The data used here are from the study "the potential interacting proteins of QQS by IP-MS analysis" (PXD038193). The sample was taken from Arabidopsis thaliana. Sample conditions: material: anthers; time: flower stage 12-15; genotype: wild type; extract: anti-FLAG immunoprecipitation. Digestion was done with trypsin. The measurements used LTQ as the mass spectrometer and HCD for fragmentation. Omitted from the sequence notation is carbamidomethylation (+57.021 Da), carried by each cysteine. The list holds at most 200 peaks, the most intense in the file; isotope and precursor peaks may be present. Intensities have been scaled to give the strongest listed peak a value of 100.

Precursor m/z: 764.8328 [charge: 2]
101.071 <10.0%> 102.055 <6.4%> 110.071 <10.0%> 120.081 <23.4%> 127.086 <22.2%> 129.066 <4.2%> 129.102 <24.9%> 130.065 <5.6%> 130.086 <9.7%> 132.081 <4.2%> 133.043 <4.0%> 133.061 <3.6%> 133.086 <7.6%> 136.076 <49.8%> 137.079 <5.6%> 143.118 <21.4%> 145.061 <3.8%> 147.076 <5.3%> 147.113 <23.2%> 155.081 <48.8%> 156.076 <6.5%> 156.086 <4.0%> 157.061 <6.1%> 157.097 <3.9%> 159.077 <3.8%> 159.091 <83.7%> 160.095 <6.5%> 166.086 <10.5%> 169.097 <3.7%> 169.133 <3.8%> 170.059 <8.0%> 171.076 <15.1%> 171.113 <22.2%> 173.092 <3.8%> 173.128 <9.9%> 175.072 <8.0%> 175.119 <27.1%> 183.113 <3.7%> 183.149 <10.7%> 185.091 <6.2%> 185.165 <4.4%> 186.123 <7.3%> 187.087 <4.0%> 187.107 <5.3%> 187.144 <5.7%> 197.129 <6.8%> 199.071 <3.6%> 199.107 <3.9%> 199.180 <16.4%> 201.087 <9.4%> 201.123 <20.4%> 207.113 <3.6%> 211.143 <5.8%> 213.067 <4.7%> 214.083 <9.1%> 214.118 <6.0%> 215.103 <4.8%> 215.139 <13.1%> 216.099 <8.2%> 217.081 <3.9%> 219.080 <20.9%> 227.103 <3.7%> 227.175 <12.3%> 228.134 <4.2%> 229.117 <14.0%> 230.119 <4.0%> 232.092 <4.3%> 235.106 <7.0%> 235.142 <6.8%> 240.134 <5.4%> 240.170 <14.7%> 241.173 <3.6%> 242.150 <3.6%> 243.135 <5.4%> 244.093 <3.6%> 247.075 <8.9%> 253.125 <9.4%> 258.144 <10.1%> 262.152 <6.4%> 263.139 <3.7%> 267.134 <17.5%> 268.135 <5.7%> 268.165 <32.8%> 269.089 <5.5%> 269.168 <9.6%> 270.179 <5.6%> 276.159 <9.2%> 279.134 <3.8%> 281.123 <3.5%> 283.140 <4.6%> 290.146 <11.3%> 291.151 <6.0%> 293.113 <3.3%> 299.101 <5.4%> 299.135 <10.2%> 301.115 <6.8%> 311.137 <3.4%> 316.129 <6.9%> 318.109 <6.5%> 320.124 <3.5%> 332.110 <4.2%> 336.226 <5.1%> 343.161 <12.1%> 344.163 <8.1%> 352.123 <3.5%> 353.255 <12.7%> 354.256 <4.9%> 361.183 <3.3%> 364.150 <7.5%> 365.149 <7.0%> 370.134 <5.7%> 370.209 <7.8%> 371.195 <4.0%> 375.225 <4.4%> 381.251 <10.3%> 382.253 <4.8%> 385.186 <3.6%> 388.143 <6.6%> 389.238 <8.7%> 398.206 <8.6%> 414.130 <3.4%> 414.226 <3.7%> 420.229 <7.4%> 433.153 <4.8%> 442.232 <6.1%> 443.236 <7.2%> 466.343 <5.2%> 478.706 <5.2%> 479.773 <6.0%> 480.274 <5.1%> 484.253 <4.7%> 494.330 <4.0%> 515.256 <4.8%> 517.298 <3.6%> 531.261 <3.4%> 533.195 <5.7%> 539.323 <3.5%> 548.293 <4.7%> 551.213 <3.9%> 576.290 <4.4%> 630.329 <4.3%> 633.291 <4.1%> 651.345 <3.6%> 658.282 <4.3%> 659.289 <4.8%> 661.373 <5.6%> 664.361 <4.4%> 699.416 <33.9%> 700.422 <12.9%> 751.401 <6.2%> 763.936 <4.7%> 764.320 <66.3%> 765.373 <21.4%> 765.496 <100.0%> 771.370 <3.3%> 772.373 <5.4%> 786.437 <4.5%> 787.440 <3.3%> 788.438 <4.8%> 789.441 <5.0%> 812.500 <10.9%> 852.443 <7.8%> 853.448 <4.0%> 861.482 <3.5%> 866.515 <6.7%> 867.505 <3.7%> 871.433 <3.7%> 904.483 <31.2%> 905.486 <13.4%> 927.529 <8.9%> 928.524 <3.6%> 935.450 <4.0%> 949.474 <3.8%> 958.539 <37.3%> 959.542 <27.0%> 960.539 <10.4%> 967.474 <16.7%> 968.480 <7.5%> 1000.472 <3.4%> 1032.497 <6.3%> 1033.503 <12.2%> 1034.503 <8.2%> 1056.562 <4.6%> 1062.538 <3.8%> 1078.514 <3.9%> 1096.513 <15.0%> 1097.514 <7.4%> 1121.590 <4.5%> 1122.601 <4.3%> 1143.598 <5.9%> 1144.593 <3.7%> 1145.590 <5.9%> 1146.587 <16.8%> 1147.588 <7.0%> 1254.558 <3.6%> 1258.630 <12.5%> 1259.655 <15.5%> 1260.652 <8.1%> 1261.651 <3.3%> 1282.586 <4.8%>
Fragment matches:
m/z 147.11: y1
m/z 276.16: y2
m/z 389.24: y3
m/z 517.30: y4
m/z 664.36: y5
m/z 751.40: y6
m/z 852.44: y7
m/z 967.47: y8
m/z 1096.51: y9
m/z 1282.59: y10
m/z 247.08: b2
m/z 433.15: b3
m/z 129.10: y1-H2O
m/z 130.09: y1-NH3
m/z 258.14: y2-H2O
m/z 1078.51: y9-H2O
m/z 633.29: y10-NH3(2+)
m/z 219.08: a2
m/z 371.20: QLE internal
m/z 101.07: imm(Q)
m/z 102.06: imm(E)
m/z 120.08: imm(F)
m/z 159.09: imm(W)
m/z 160.10: imm(W) 13C
m/z 853.45: y7 13C
m/z 968.48: y8 13C
m/z 1097.51: y9 13C
Candidate peptides:
1. DMWEDTSFQLEK [99%]
Mods: none
Chemical formula: C67H97N15O24S
Calculated mass: 1527.6552 Da
Precursor mass error: -2.7 ppm
Bond coverage: 10 of 11
Neutral mass: 1527.651 Da
Likely interfering peptide: GIVDSEDLPLNISR, 2+, precursor 764.40. Ions: b2 171.11, y1 175.12, y2 262.15, b3 270.18, y6 699.42, y7 812.50, y8 927.53, y9 1056.56, y10 1143.60, y11 1258.63